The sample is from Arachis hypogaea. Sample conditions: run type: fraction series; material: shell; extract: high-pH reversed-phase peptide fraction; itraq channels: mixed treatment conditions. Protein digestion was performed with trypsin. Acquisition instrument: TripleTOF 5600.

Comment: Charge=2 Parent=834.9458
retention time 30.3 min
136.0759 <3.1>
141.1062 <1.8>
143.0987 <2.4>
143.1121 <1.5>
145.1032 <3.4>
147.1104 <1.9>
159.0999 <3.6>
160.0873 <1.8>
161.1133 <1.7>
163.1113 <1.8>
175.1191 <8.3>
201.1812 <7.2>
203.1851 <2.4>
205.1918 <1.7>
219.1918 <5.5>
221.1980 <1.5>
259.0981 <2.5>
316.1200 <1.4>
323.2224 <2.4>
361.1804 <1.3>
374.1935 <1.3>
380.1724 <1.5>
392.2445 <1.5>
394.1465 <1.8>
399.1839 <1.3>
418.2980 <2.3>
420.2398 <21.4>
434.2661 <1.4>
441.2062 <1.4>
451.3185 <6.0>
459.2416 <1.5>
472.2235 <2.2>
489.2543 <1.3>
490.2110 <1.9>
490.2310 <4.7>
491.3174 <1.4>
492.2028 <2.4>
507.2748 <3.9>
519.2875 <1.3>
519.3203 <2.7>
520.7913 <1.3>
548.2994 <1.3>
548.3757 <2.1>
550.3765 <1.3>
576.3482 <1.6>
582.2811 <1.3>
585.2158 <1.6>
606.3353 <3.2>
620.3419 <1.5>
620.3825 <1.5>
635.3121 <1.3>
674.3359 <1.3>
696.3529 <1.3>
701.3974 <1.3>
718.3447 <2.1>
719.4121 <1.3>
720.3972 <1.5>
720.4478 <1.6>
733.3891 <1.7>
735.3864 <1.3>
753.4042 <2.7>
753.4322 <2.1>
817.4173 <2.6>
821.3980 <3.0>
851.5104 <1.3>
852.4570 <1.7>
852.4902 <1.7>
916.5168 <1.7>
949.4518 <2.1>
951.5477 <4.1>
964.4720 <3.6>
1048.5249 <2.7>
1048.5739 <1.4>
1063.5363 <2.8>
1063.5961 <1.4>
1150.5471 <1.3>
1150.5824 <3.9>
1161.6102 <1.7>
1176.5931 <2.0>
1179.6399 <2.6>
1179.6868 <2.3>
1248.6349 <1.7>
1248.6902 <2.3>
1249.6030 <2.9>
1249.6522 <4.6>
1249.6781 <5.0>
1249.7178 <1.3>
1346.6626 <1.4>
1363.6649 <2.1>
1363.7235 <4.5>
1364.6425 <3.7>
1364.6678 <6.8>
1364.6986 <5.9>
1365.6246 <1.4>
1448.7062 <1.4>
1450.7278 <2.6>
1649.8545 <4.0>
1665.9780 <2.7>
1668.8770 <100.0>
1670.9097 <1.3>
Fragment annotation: 175.1191: y1, 361.1804: y3, 392.2445: a1, 420.2398: b1, 472.2235: y4-18, 490.2310: y4, 491.3174: a2, 606.3353: b3, 718.3447: y6, 735.3864: b4-18, 753.4042: b4, 817.4173: y7, 852.4902: b5, 951.5477: b6, 1063.5363: y9, 1150.5824: y10, 1179.6399: b8, 1249.6522: y11, 1668.8770: precursor
Match: (+304.21)-DVSFVVLDEADR (0.99)
Chemical formula: C66[13C]7H117N18[15N]O25 | Theoretical neutral mass: 1667.8673 Da | Cleavages seen: 9 of 11 | Protein: Helicase ATP-binding domain-containing protein (Ahy_B04g072649, A0A444ZNE5) | Precursor neutral mass: 1667.877 Da | Residues whose order the peaks leave open: L7-D8, A10-D11